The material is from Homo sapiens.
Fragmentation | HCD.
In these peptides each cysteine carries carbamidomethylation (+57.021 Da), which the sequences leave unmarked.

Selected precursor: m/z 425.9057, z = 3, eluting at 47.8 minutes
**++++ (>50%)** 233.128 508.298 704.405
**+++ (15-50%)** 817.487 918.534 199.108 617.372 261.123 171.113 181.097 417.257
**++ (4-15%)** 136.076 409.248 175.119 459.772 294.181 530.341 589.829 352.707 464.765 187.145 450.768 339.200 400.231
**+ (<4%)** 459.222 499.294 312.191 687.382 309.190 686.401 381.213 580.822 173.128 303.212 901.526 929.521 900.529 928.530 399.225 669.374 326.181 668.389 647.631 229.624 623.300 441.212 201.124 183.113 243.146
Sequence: PYPTISSINKR
How sure: very strong
Modified residues: none; Chemical formula: C57H94N16O17; Calculated mass: 1274.6983 Da; Precursor mass error: -2.4 ppm; Bonds covered: 10 of 10; Organism: Homo sapiens; Observed mass: 1274.695 Da; Residues whose order the peaks leave open: none
Marked peaks: 233.128 (a(2)), 508.298 (y(9) 2+), 704.405 (y(6)), 817.487 (y(7)), 918.534 (y(8)), 199.108 (int PT), 617.372 (y(5)), 261.123 (b(2)), 171.113 (int PT-CO), 181.097 (int PT-H2O), 417.257 (y(3)), 136.076 (Imm-Y), 409.248 (y(7) 2+), 175.119 (y(1)), 459.772 (y(8) 2+), 294.181 (int PTI-H2O), 530.341 (y(4)), 589.829 (y(10) 2+), 352.707 (y(6) 2+), 450.768 (y(8)-H2O 2+), 339.200 (y(9) 3+), 400.231 (y(3)-NH3), 459.222 (b(4)), 499.294 (y(9)-H2O 2+), 312.191 (int PTI), 687.382 (y(6)-NH3), 309.190 (y(5) 2+), 686.401 (y(6)-H2O), 580.822 (y(10)-H2O 2+), 173.128 (int IS-CO), 303.212 (y(2)), 901.526 (y(8)-H2O isotope), 900.529 (y(8)-H2O), 399.225 (int PTIS), 441.212 (b(4)-H2O), 201.124 (int IS), 183.113 (int IS-H2O), 243.146 (int NK)